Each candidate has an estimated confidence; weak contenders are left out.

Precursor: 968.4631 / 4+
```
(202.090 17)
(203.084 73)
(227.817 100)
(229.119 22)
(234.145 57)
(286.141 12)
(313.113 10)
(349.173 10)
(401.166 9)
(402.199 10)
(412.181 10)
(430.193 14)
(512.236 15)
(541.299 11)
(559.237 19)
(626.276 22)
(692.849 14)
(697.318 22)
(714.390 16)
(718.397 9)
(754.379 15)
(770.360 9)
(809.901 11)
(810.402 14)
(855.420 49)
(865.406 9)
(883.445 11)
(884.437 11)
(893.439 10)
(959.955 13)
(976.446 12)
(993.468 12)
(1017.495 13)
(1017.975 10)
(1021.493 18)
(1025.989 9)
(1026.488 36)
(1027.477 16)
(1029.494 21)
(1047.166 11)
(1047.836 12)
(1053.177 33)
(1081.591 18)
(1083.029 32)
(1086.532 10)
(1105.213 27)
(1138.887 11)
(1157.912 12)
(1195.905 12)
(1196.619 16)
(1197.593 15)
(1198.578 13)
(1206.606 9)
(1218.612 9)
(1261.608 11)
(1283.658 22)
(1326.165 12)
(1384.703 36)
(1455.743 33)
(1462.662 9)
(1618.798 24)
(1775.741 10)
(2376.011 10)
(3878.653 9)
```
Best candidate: GDLDGTGVAGSEYKQTQINGNFYATSDLITKNYDSK [0.90]
Modified residues: none; Calculated mass: 3869.8232 Da; Error: +0.0 ppm; Explained intensity: 40%; Backbone bonds with an ion: 17 of 35; Observed mass: 3869.823 Da
Ions assigned:
y2: 234.145
b3: 286.141
y3: 349.173
b4: 401.166
y4: 512.236
y9++: 541.299
b6: 559.237
y5: 626.276
y12++: 692.849
b8-H2O: 697.318
y6: 754.379
y14++: 809.901
y14++ M+1: 810.402
y7: 855.420
y15++: 883.445
y17-H2O++: 959.955
y18++: 1025.989
y9: 1081.591
y33+++: 1195.905
y10: 1196.619
y11: 1283.658
y12: 1384.703
y13: 1455.743
y14: 1618.798

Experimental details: enzyme=trypsin. Instrument for these spectra: Orbitrap Exploris 240.